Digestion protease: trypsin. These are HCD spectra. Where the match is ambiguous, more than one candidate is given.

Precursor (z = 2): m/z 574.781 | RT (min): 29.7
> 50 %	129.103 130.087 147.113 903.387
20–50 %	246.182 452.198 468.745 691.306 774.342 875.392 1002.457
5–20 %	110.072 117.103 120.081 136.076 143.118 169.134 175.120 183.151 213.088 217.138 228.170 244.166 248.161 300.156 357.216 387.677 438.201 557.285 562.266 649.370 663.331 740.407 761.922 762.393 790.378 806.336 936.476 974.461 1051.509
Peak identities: y1 +K 147.113, y2 +V 246.182, y7 936.476, y7(2+) 468.745, y8 +D 1051.509, b2 +PD 213.088, b6 774.342, b6(2+) 387.677, b7 +E 903.387, b7(2+) 452.198, b8 +V 1002.457, y1-H2O 129.103, y1-NH3 130.087, y2-H2O 228.170, y3-H2O 357.216, a7 875.392, a8 974.461, internal-ERFE 562.266, imm. F 120.081
What it could be:
1. PDERFEEVK - near certain, 99%
Molecular formula: C50H77N13O18; Monoisotopic mass: 1147.5510 Da; Explained intensity: 72%